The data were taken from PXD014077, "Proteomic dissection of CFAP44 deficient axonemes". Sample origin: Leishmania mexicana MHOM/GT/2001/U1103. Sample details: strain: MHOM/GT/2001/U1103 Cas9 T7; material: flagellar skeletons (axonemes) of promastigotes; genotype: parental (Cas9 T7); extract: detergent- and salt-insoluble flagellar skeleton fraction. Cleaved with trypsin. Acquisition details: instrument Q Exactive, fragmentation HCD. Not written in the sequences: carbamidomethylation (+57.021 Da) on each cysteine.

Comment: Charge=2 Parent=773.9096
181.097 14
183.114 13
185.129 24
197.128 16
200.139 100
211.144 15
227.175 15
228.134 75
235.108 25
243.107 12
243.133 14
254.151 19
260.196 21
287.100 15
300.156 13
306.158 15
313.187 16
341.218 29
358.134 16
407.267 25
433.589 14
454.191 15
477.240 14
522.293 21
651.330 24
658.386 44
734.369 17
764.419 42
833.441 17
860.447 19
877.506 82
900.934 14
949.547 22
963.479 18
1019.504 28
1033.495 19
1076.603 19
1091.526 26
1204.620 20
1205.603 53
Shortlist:
1. IADGNAQLLEDFLK (firm)
Modifications: none
Cleavages seen: 8 of 13
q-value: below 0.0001
Protein: mannose-6-phosphate isomerase (LMXM_31_1580, E9B2T4)
Location: 55-68
Protein's organism: Leishmania mexicana
Order not shown by the fragments: I1-A2, G4-N5, A6-Q7, L9-E10, L13-K14
Fragment annotation: 877.506 = y7 | 764.419 = y6 | 407.267 = y3 | 185.129 = b2 | 522.293 = y4 | 260.196 = y2 | 1076.603 = y9 | 313.187 = internal AQL | 358.134 = internal ADGN | 287.100 = internal DGN | 454.191 = b5-NH3 | 300.156 = b3 | 243.107 = internal GNA